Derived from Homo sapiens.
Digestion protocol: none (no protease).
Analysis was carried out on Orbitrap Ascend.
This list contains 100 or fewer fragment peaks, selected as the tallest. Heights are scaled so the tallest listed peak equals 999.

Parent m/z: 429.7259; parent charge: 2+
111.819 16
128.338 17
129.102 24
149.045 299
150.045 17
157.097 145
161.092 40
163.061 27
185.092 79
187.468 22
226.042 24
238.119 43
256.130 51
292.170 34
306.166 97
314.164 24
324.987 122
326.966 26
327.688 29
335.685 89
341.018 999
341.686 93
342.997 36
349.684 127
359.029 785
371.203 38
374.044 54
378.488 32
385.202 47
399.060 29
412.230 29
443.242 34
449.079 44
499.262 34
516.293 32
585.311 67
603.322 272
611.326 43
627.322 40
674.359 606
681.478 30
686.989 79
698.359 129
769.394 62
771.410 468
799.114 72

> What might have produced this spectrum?
SPASRQAAA (confident, 99%)

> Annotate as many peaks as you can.
674.359 is y7+, 771.410 is y8+, 603.322 is y6+, 157.097 is a2+, 698.359 is b7+, 349.684 is b7++, 185.092 is b2+, 585.311 is y6-H2O+, 769.394 is b8+, 256.130 is b3+, 385.202 is b8++, 238.119 is b3-H2O+, 611.326 is int. PASRQA, 161.092 is y2+, 627.322 is b6+, 499.262 is b5+, 516.293 is y5+, 412.230 is int. PASR, 314.164 is b6++

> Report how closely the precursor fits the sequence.
From the calculated m/z, 429.7250, an error of +2.0 ppm follows.

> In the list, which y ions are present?
y2, y5, y6, y7 and y8.

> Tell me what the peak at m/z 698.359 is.
The ion b7+ accounts for m/z 698.359: the first 7 residues (SPASRQA), charge 1+.